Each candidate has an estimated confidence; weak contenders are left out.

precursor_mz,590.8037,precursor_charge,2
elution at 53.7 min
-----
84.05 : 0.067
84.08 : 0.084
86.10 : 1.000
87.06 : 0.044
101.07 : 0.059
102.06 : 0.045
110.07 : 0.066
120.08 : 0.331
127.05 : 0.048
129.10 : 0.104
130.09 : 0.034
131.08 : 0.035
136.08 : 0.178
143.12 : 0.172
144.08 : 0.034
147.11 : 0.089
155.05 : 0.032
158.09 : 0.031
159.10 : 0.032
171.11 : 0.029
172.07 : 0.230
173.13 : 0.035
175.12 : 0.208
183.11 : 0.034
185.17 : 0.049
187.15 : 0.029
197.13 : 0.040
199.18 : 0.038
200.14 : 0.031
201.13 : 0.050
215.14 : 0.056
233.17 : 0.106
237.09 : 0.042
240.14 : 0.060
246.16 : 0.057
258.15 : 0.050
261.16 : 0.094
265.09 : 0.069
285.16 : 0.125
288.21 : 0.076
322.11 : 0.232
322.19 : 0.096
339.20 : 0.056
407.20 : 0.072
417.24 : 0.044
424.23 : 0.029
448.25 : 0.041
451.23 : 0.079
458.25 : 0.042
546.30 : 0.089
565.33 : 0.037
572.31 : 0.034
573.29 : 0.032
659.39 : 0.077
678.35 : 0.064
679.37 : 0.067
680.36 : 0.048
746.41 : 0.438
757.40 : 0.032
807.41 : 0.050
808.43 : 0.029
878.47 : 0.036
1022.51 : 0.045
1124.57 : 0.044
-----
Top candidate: C[Trioxidation]LGISLEELR (0.85)
Modified residues: trioxidation on C1
Elemental formula: C48H85N13O19S
Cleavages seen: 7 of 9
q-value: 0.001
Protein match: N-acetylgalactosamine kinase (GALK2, Q01415)
Species: Homo sapiens
Neutral mass: 1179.593 Da
Residues whose order the peaks leave open: C1-L2, S5-L6
Assignments:
immonium E-H2O	84.05
immonium L/I	86.10
immonium E	102.06
y1-NH3	158.09
y1	175.12
a2	237.09
b2	265.09
y2	288.21
b3	322.11
y3	417.24
y4	546.30
y6	746.41

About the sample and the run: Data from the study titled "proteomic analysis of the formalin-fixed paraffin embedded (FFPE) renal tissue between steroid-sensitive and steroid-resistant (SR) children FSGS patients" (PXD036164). Organism of origin: Homo sapiens. For digestion, trypsin was used. Instrument and fragmentation method: Q Exactive HF, HCD.